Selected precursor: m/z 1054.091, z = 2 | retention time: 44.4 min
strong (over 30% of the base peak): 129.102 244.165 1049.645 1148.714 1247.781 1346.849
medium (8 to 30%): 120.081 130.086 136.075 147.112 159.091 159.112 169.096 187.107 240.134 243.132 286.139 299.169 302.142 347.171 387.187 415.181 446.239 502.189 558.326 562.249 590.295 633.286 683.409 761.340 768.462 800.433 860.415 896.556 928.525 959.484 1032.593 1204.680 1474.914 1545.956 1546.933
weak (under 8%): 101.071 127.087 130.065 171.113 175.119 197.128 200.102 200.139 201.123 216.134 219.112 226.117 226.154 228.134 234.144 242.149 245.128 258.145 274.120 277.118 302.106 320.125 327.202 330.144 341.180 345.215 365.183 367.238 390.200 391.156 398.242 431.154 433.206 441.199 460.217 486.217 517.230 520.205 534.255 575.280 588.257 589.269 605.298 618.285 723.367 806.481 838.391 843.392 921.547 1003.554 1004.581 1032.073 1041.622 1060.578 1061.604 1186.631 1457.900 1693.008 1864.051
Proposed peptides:
* GDIEFAQVVVPLRPGLATPK (prob. 0.90)
Modifications: none | Theoretical neutral mass: 2106.1837 Da | Share of listed intensity explained: 61% | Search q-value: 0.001 | Measured neutral mass: 2106.167 Da
Peak identities: 1049.645 [y10], 1247.781 [y12], 1148.714 [y11], 244.165 [y2], 1346.849 [y13], 129.102 [y1-H2O], 147.112 [y1], 286.139 [b3], 415.181 [b4], 633.286 [b6], 1474.914 [y14], 860.415 [b8], 1545.956 [y15], 562.249 [b5], 761.340 [b7], 243.132 [int(IE)], 120.081 [Imm-F], 347.171 [int(FAQ)], 130.086 [y1-NH3], 959.484 [b9], 299.169 [int(AQV)], 683.409 [y7], 387.187 [a4], 446.239 [int(FAQV)], 534.255 [a5], 226.154 [y2-H2O], 101.071 [Imm-Q], 228.134 [int(QV)], 1693.008 [y16], 200.102 [int(AQ)], 390.200 [int(IEF)], 219.112 [int(FA)], 398.242 [y4-H2O], 345.215 [y3], 1864.051 [b18], 171.113 [int(GL)], 327.202 [y3-H2O], 242.149 [int(GLA)], 200.139 [int(QV-CO)], 197.128 [int(VP)], 843.392 [b8-NH3], 258.145 [a3], 277.118 [int(EF)]

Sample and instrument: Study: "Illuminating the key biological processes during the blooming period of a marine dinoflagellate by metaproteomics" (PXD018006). Organism: Prorocentrum donghaiense. Protease used: trypsin. The mass spectrometer used was Q Exactive HF, with HCD as the fragmentation method.